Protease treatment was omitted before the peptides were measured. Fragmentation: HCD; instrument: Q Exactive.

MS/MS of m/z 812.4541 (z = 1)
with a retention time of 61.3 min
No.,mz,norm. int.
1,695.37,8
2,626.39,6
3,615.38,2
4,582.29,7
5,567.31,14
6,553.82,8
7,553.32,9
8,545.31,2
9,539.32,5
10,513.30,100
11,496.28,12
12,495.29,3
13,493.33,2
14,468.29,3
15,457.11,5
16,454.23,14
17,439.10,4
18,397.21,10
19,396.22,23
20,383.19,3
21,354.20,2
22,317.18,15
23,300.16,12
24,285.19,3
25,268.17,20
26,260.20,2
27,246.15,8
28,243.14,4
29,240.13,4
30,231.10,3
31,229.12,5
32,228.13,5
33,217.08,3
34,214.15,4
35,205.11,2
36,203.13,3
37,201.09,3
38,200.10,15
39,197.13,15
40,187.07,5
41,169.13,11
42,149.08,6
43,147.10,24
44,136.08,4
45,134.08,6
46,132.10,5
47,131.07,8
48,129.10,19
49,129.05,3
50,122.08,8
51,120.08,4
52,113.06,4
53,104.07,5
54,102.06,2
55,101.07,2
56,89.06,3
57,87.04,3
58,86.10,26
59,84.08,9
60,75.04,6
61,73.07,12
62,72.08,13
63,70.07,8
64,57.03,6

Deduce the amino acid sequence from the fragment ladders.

At charge 1+, a precursor m/z of 812.4541 gives a neutral mass of 811.447 Da.

y ladder, starting at 19.018 for water plus a proton, read from the C-terminus:
y2 246.15: +227.13 = a gap consistent with A + R, or L/I + N, or Q + V
y3 317.18: +71.03 = A
y5 513.30: +196.12 = a gap consistent with P + V
y6 626.39: +113.09 = L/I
Remainder from the last y ion to MH+: 186.06 = a gap consistent with W, or A + D, or E + G

b series read N-terminus first; origin at a proton (1.007):
b? 187.07: +186.06 = a gap consistent with W, or A + D, or E + G
b? 300.16: +113.09 = L/I
b? 397.21: +97.05 = P
b? 496.28: +99.07 = V
b? 567.31: +71.03 = A
b? 695.37: +128.06 = Q
Step from the final b ion to the whole peptide (MH+ - H2O): 99.07 = V

Partial sequence: (186.06 Da)LPVAQV. Any L could be I.

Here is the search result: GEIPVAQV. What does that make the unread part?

GE weighs 186.064, for the gap of 186.06.
Peptide mass: 811.444 Da (calculated).

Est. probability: 99%
Peaks accounted for:
* 70.07 = imm(P)
* 72.08 = imm(V)
* 86.10 = imm(L/I)
* 101.07 = imm(Q)
* 102.06 = imm(E)
* 169.13 = internal-PV-28
* 187.07 = b2
* 197.13 = internal-PV
* 200.10 = internal-AQ
* 228.13 = y2-18
* 243.14 = internal-EI
* 246.15 = y2
* 268.17 = internal-PVA
* 300.16 = b3
* 317.18 = y3
* 396.22 = internal-PVAQ
* 397.21 = b4
* 496.28 = b5
* 513.30 = y5
* 539.32 = a6
* 567.31 = b6
* 626.39 = y6
* 695.37 = b7